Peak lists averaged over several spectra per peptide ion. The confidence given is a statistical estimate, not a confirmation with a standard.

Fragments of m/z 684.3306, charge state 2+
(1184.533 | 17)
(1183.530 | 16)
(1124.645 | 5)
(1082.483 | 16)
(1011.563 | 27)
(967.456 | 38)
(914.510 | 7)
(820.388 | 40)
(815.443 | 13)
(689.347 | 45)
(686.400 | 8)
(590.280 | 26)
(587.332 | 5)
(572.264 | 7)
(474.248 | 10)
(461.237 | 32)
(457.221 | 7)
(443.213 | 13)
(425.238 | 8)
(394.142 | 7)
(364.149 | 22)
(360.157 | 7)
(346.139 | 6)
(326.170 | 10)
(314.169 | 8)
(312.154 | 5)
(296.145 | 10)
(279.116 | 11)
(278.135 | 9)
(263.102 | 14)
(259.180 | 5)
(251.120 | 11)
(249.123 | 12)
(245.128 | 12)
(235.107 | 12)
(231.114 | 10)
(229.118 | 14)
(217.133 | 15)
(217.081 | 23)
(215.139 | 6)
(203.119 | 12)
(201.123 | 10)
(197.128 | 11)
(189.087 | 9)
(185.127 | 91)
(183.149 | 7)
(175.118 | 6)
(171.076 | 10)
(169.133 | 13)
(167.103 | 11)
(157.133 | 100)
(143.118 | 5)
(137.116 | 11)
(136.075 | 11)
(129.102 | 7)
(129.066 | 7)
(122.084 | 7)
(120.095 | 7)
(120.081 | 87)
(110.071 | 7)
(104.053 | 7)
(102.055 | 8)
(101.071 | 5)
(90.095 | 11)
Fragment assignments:
- immonium E, 102.055
- immonium M, 104.053
- immonium F, 120.081
- a2, 157.133
- b2, 185.127
- TD-CO internal, 189.087
- LT-H2O internal, 197.128
- VE-CO internal, 201.123
- MV-CO internal, 203.119
- LT internal, 215.139
- TD internal, 217.081
- VE internal, 229.118
- MV internal, 231.114
- DF-CO internal, 235.107
- FM-CO internal, 251.120
- DF internal, 263.102
- FM internal, 279.116
- y2, 314.169
- TDF-H2O internal, 346.139
- MVE internal, 360.157
- TDF internal, 364.149
- DFM internal, 394.142
- y3, 461.237
- y4-H2O, 572.264
- y4, 590.280
- y5, 689.347
- y6, 820.388
- y7, 967.456
- y8, 1082.483
- b10, 1183.530
- b10 isotope, 1184.533
Match: ALTDFMVEFER(+10)
Confidence: 99%
Elemental formula: C55[13C]6H92N10[15N]4O19S; Monoisotopic mass: 1366.6467 Da; Source protein: Phosphoserine aminotransferase (serC, P23721); Location: 349-359; Residues the ladder does not order: A1-L2

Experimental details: The sample is from Escherichia coli. These are HCD spectra.